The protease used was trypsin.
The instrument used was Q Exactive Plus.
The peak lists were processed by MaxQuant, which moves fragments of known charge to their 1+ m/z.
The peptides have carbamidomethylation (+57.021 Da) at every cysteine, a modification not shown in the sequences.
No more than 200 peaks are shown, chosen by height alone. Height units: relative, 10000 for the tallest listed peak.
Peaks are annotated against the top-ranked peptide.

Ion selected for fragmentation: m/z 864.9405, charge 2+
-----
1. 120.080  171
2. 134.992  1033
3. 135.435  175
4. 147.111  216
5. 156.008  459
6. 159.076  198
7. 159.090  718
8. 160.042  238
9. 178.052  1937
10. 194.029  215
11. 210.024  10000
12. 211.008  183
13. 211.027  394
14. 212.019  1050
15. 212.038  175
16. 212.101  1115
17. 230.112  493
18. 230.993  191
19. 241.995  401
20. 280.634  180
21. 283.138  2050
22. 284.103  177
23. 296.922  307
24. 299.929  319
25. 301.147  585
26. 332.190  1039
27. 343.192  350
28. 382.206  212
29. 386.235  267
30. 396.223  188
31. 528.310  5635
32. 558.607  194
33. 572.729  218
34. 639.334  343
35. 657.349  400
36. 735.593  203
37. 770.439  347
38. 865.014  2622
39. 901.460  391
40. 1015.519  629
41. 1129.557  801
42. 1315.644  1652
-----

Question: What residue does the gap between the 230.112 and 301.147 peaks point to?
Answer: The separation is 71.035, consistent with alanine (A) at residue mass 71.037.

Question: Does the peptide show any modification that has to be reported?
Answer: No, nothing to report.

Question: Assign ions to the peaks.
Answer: y1 at 147.111, y3 at 332.190, y5 at 528.310, y6 at 657.349, y7 at 770.439, y9 at 1015.519, y10 at 1129.557, y11 at 1315.644, b3 at 230.112, b4 at 301.147, y6-H2O at 639.334, b3-H2O at 212.101, b4-H2O at 283.138, b5-H2O at 396.223, int. AS at 159.076, int. ASAL at 343.192, int. PVGQ at 382.206, W immonium at 159.090

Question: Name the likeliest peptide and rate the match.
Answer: {"AASALWNNMLEPVGQK": 0.99}

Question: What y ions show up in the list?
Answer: y1, y3, y5, y6, y7, y9, y10 and y11.

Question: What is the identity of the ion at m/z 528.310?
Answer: m/z 528.310 corresponds to y5, i.e. the last 5 residues (PVGQK), charge 1+.